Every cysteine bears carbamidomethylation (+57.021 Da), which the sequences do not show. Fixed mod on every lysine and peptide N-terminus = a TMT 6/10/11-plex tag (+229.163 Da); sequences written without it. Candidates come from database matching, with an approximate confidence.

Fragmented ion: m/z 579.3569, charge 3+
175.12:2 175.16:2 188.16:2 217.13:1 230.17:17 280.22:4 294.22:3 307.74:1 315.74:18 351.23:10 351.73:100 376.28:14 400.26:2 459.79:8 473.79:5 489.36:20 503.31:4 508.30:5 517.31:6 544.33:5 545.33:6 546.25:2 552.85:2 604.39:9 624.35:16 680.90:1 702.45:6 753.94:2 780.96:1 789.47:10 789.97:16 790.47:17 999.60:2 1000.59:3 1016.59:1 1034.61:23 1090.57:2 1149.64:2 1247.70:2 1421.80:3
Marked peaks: y1 376.28, y2 489.36, y3 604.39, y7 1034.61, y8 1149.64, b1^2+ 294.22, b2 702.45, b2^2+ 351.73, b3^2+ 400.26, b4^2+ 473.79, b5^2+ 517.31, b7 1247.70, b7^2+ 624.35, b8^2+ 680.90, b5-H2O^2+ 508.30, int. PFSVD 546.25, whole tag 230.17
Ranked matches:
1. KDPFSVDIK, probability 99%
Mods: only the fixed ones | Chemical formula: C72[13C]12H137N14[15N]3O21 | Share of listed intensity explained: 66% | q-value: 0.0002 | From protein: Tyrosine-protein phosphatase non-receptor type (PTPN2, A0A8V0X4H3) | Protein positions: 281-289 | Protein's organism: Gallus gallus | Neutral mass: 1735.049 Da | Residues whose order the peaks leave open: none

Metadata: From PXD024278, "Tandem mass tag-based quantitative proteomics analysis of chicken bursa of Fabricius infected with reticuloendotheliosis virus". The sample was sourced from Gallus gallus. The sample: strain: specific-pathogen-free chicken; material: bursa of Fabricius; fraction: 5. Protein digestion was performed with trypsin. Instrument: Q Exactive Plus, HCD.